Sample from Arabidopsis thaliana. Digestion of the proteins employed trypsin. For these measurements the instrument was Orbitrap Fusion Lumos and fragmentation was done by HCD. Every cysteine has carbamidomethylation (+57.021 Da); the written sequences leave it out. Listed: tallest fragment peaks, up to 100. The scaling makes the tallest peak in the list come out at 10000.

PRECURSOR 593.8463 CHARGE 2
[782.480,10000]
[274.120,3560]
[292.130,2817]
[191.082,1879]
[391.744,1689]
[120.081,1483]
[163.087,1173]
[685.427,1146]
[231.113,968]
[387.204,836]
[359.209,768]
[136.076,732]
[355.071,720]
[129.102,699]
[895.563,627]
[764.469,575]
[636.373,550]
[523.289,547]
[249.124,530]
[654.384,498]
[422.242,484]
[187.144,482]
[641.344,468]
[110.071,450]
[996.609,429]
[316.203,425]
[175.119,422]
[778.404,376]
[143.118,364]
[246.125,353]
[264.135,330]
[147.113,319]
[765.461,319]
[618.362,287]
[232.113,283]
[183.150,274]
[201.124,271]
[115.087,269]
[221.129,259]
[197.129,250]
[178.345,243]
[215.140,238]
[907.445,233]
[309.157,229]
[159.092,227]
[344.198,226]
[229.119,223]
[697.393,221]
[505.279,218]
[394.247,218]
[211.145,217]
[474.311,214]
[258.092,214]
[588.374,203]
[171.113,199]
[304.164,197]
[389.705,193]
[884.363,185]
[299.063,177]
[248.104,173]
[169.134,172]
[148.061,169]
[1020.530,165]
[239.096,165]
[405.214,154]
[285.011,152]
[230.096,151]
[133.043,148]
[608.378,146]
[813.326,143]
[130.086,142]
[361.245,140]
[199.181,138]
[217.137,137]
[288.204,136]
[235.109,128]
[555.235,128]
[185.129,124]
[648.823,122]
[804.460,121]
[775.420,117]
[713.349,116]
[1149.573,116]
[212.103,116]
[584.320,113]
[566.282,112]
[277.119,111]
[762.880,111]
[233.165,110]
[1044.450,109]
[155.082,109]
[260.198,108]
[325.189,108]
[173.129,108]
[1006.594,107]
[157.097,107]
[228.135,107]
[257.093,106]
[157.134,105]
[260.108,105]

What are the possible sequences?
[+43.0058]-FTLPPNLTLK
Match confidence: highly likely, 85%

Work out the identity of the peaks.
120.081 imm(F) | 129.102 y(1)-H2O+ | 130.086 y(1)-NH3+ | 147.113 y(1)+ | 163.087 a(1)+ | 183.150 int LP-CO | 187.144 int TL-CO | 191.082 b(1)+ | 197.129 int TL-H2O | 211.145 int LP | 212.103 int PN | 215.140 int TL | 228.135 int NL | 260.198 y(2)+ | 264.135 a(2)+ | 274.120 b(2)-H2O+ | 292.130 b(2)+ | 309.157 int PPN | 325.189 int PNL | 361.245 y(3)+ | 387.204 b(3)-H2O+ | 391.744 y(7)++ | 405.214 b(3)+ | 422.242 int LPPN | 523.289 int PPNLT | 588.374 y(5)+ | 636.373 int PPNLTL | 685.427 y(6)+ | 764.469 y(7)-H2O+ | 782.480 y(7)+ | 895.563 y(8)+ | 996.609 y(9)+

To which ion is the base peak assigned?
m/z 782.480 is identified as y(7)+, representing the last 7 residues (PPNLTLK), charge 1+.

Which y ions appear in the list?
y1, y2, y3, y5, y6, y7, y8 and y9.